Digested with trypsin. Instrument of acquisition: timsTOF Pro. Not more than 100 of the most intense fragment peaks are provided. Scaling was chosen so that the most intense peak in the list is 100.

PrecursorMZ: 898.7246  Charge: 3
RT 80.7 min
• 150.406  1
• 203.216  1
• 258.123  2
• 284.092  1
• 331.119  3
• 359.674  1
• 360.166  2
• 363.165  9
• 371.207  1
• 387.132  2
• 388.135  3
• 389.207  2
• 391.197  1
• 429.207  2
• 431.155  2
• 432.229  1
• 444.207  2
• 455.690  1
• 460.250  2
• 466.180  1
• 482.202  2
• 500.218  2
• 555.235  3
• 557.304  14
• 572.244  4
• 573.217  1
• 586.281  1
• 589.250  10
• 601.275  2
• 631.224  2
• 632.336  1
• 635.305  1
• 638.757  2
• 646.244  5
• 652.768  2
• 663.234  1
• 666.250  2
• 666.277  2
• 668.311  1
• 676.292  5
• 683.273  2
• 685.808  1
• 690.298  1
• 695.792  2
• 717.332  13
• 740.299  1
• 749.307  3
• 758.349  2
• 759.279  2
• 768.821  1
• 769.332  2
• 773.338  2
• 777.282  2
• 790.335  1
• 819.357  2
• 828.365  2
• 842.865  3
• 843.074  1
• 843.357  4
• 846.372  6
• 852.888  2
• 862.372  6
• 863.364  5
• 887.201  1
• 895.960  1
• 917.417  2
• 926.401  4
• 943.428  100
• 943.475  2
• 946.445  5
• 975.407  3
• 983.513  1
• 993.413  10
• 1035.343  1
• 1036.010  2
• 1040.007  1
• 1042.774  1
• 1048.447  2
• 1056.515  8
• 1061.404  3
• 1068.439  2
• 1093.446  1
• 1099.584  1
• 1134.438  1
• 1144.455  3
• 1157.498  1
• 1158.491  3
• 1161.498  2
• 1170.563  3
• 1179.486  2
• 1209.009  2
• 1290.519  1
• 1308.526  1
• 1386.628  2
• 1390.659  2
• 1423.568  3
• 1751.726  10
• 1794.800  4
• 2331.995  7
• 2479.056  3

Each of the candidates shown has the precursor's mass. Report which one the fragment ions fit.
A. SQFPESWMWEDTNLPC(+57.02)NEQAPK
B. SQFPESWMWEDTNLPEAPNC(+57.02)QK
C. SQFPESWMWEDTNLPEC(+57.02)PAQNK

Answer: C, SQFPESWMWEDTNLPEC(+57.02)PAQNK. Matched b and y ion counts: 17 for A, 18 for B and 21 for C.

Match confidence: 99%
Marked peaks:
* 389.207 = y3
* 460.250 = y4
* 557.304 = y5
* 717.332 = y6
* 846.372 = y7
* 943.428 = y8
* 1056.515 = y9
* 1170.563 = y10
* 1386.628 = y12
* 758.349 = y13^2
* 2331.995 = y19
* 2479.056 = y20
* 363.165 = b3
* 589.250 = b5
* 676.292 = b6
* 862.372 = b7
* 993.413 = b8
* 1179.486 = b9
* 1308.526 = b10
* 1423.568 = b11
* 1751.726 = b14
* 828.365 = y7-18
* 926.401 = y8-17
* 842.865 = y14-17^2
* 1157.498 = y19-18^2
* 572.244 = b5-17
* 975.407 = b8-18
* 1161.498 = b9-18
* 1290.519 = b10-18
* 387.132 = internal-PEC(+57.02)
* 431.155 = internal-WED
* 444.207 = internal-DTNL
* 500.218 = internal-LPEC(+57.02)